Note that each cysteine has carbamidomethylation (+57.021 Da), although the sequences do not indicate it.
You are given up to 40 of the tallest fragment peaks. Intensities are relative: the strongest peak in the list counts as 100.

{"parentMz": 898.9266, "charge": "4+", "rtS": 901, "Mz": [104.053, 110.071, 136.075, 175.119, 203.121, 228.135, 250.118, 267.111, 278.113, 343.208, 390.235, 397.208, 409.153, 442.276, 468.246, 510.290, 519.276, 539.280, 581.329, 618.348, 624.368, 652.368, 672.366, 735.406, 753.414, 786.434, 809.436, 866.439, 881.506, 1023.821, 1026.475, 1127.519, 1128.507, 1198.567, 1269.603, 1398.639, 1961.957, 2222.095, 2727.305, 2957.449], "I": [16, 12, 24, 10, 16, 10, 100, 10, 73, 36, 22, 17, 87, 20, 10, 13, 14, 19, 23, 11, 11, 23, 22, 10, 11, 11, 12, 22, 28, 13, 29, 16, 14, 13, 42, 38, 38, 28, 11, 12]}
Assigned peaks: y1 +R (175.119), y3 +PA (343.208), y4 +V (442.276), y6 +TE (672.366), y8 +GH (866.439), y9 +C (1026.475), y10 +T (1127.519), y11 +A (1198.567), y12 +A (1269.603), y13 +E (1398.639), y18 (1961.957), y20 +FI (2222.095), y24 (2727.305), b2 +NY (278.113), b3 +M (409.153), a2 (250.118), int(VQ) (228.135), int(EVPA) (397.208), imm M (104.053), imm H (110.071), imm Y (136.075)
Proposed sequence: NYMVQTEDQYVFIHEALLEAATCGHTEVPAR
Estimated confidence: 0.99
Alternatives: none found
Modified residues: only the fixed ones
Formula: C157H238N42O51S2
Error: +0.3 ppm
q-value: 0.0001
Neutral mass: 3591.677 Da

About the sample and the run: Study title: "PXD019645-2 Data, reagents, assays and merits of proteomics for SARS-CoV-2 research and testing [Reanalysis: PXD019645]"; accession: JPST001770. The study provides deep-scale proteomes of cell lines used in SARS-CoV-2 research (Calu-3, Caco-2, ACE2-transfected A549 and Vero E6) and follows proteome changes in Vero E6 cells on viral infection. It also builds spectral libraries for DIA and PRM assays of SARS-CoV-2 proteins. Proteolysis: trypsin. MS instrument: Orbitrap Fusion Lumos.